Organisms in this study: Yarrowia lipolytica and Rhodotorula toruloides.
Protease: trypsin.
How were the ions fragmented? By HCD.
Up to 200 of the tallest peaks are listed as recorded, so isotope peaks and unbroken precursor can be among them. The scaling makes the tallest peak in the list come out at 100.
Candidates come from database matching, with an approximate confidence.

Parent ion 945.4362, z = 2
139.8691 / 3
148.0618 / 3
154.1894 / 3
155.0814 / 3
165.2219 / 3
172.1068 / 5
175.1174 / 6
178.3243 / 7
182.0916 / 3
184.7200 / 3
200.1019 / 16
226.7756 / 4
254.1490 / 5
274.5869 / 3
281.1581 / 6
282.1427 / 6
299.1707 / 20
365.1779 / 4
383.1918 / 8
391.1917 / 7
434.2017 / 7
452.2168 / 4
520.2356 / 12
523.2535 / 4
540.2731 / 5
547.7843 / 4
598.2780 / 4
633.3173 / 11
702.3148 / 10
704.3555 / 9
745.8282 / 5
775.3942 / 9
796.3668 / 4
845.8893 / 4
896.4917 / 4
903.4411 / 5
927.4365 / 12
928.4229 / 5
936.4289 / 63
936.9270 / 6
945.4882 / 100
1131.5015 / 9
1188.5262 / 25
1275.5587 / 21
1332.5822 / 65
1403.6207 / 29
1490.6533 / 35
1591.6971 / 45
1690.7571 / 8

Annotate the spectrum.
y1 +R 175.1174; y3 +SE 391.1917; y4 +E 520.2356; y5 +L 633.3173; y6 +A 704.3555; y7 +A 775.3942; y8 +Q 903.4411; y9 +C[Nethylmaleimide] 1131.5015; y10 +G 1188.5262; y11 +S 1275.5587; y12 +G 1332.5822; y13 +A 1403.6207; y13^2 702.3148; y14 +S 1490.6533; y14^2 745.8282; y15 +T 1591.6971; y16 +V 1690.7571; y16^2 845.8893; b2 +QA 200.1019; b3 +V 299.1707; b2-18 182.0916; b3-18 281.1581; b3-17 282.1427; b4-17 383.1918; b6-18 540.2731; b7-17 598.2780; a2 172.1068; precursor-18^2 936.4289; precursor-18^2+i 936.9270

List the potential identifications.
1) QAVTSAGSGC[Nethylmaleimide]QAALESER | very strong, 99%

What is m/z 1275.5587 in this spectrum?
The peak at m/z 1275.5587 belongs to y11, i.e. the last 11 residues (SGCQAALESER), charge 1+.

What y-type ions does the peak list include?
y1, y3, y4, y5, y6, y7, y8, y9, y10, y11, y12, y13, y14, y15 and y16.

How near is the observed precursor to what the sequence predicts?
-0.3 ppm, based on a calculated m/z of 945.4365.